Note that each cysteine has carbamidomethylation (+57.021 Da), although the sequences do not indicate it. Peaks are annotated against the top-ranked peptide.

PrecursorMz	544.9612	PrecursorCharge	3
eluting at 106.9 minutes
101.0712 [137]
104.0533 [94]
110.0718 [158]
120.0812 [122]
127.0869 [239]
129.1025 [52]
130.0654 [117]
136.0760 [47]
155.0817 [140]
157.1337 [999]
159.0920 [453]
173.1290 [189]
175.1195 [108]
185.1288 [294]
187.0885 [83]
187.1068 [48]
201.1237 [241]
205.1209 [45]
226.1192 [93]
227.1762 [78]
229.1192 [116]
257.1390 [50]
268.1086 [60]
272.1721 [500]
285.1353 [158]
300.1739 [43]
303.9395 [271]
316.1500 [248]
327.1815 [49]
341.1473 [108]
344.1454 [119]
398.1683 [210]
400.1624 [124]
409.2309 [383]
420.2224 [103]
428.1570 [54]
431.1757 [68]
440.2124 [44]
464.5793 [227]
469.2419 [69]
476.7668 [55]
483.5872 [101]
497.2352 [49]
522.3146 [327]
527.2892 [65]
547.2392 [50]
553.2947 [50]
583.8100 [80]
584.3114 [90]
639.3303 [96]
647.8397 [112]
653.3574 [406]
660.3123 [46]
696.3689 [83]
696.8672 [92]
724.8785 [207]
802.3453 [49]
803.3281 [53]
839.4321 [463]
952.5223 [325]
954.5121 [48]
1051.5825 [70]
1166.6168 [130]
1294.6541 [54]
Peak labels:
- 175.1195: y1
- 272.1721: y2
- 409.2309: y3
- 205.1209: y3²⁺
- 522.3146: y4
- 653.3574: y5
- 327.1815: y5²⁺
- 839.4321: y6
- 420.2224: y6²⁺
- 952.5223: y7
- 476.7668: y7²⁺
- 1051.5825: y8
- 1166.6168: y9
- 583.8100: y9²⁺
- 647.8397: y10²⁺
- 696.3689: y11²⁺
- 464.5793: y11³⁺
- 724.8785: y12²⁺
- 483.5872: y12³⁺
- 185.1288: b2
- 639.3303: y10-NH3²⁺
- 157.1337: a2
- 127.0869: internal GP-CO
- 155.0817: internal GP
- 226.1192: internal PQ
- 300.1739: internal LW
- 341.1473: internal PQD
- 398.1683: internal GPQD
- 440.2124: internal PQDV
- 101.0712: immonium Q
- 104.0533: immonium M
- 110.0718: immonium H
- 159.0920: immonium W
- 584.3114: y9²⁺+i
- 696.8672: y11²⁺+i
Best candidate: ALGPQDVLWMLHPR (prob. 99%)
Modified residues: none
Chemical formula: C75H117N21O18S
Precursor error: +0.7 ppm
Share of listed intensity explained: 72%
Backbone bonds with an ion: 12 of 13
Observed mass: 1631.862 Da

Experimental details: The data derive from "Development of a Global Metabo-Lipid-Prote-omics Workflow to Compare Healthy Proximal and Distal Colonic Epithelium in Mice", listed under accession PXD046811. Organism of origin: Mus musculus. The enzyme used for digestion was trypsin. Note that the data were acquired on Q Exactive HF-X with HCD fragmentation.